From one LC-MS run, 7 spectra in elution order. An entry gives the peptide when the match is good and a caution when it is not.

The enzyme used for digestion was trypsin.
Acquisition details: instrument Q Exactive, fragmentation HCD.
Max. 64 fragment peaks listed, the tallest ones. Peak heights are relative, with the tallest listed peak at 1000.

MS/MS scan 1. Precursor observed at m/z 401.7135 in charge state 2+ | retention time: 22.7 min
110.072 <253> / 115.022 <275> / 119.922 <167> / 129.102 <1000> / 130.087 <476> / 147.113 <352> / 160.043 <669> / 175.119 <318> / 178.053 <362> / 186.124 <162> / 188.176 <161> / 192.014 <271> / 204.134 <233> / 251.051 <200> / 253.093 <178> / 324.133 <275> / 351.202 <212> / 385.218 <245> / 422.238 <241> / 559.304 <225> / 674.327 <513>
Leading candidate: KDHAFGK
Certainty: 99%
Fragment ions: H immonium at 110.072; y1-18 at 129.102; y1-17 at 130.087; y1 at 147.113; y2-18 at 186.124; y2 at 204.134; DHA internal at 324.133; y3 at 351.202; y4 at 422.238; y5 at 559.304; y6 at 674.327

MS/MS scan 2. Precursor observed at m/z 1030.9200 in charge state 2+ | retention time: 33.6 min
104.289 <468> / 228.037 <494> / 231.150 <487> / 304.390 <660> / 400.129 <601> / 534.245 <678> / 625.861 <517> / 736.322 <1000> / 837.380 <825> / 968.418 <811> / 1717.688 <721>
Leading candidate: EGAC[Carbamidomethyl]SEQ[Deamidated]SSRMTAMDNASK
Certainty: 30%
Other candidates: EGAC[Carbamidomethyl]SEQSSRMTAMDN[Deamidated]ASK (5%)
Fragment ions (first sequence): b4-18 at 400.129; y5 at 534.245; y7 at 736.322; y8 at 837.380; y9 at 968.418

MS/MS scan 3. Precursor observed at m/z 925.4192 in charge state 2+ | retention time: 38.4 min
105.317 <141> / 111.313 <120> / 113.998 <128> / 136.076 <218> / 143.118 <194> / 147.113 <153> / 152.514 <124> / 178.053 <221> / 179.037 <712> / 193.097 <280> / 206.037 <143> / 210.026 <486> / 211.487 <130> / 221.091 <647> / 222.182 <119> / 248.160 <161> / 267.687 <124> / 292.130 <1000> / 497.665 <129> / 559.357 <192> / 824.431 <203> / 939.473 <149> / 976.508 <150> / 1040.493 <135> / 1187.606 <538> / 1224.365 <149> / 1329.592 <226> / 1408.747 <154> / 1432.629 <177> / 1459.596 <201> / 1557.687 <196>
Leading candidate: GYAVESSDTDYHIYTK selected as M+1
Certainty: 99%
Fragment ions: Y immonium at 136.076; y1 at 147.113; a2 at 193.097; b2 at 221.091; y2 at 248.160; b3 at 292.130; y6 at 824.431; y7 at 939.473; y8 at 1040.493; y11 at 1329.592; y13 at 1557.687

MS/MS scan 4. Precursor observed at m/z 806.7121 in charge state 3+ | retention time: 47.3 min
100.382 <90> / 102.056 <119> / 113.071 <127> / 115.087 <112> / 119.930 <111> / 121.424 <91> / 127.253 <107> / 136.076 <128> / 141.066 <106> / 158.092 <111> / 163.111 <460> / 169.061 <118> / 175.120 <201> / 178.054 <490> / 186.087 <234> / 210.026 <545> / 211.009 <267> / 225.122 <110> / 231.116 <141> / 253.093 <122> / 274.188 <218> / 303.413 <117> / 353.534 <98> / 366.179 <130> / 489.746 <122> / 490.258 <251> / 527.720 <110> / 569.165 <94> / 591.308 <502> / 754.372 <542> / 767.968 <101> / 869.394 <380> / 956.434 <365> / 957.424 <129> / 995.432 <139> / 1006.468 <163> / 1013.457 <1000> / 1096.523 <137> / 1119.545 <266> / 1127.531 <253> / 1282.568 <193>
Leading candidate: ANNN[Deamidated]NIDHLLERGSDYTSEVR
Certainty: 30%
Other candidates: ANN[Deamidated]NNIDHLLERGSDYTSEVR (25%); ANNNN[Deamidated]IDHLLERGSDYTSEVR (15%); ANNNNIDHLLERGSDYTSEVR selected as M+1 (15%)
Fragment ions (first sequence): E immonium at 102.056; Y immonium at 136.076; a2 at 158.092; b2-17 at 169.061; y1 at 175.120; b2 at 186.087; DH internal at 253.093; y2 at 274.188; IDH internal at 366.179; y4 at 490.258; y5 at 591.308; y6 at 754.372; y7 at 869.394; y8 at 956.434; y9-18 at 995.432; y9 at 1013.457

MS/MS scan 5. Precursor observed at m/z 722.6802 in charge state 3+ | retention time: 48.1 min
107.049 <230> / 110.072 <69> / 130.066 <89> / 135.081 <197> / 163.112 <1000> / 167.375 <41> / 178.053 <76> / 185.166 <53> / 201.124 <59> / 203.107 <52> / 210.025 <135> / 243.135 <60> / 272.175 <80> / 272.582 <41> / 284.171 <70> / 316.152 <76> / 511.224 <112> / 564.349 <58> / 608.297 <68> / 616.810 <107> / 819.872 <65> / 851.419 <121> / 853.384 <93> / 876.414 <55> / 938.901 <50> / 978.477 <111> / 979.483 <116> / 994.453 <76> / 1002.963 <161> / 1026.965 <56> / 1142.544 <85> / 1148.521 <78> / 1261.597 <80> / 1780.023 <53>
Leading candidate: ISDVLEETHYQN[Deamidated]GDYIIR
Certainty: 90%
Fragment ions: H immonium at 110.072; b2 at 201.124; b3 at 316.152; y4 at 564.349; y13^2+ at 819.872; y7 at 851.419; y14^2+ at 876.414; y8 at 979.483; y9 at 1142.544; y10-18 at 1261.597

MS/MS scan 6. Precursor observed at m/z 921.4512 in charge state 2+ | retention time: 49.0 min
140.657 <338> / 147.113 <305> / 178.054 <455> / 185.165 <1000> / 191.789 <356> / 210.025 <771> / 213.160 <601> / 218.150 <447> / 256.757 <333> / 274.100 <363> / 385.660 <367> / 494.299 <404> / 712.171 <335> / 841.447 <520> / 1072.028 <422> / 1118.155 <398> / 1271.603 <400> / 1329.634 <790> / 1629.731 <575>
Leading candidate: VIGDQGDSTQFAEYIAK
Certainty: 90%
Fragment ions: y1 at 147.113; a2 at 185.165; b2 at 213.160; y2 at 218.150; y4 at 494.299; y7 at 841.447; y12 at 1329.634; y15 at 1629.731

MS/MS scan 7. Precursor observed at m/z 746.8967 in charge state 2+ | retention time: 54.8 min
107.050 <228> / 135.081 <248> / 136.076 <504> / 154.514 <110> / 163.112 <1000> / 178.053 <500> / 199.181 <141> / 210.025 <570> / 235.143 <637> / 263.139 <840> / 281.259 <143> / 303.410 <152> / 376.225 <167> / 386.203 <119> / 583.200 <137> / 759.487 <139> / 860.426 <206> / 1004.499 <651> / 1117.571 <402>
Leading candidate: VYLLGSN[Deamidated]GIGEELK
Certainty: 70%
Fragment ions: Y immonium at 136.076; a2 at 235.143; b2 at 263.139; b3 at 376.225; y8 at 860.426; y10 at 1004.499; y11 at 1117.571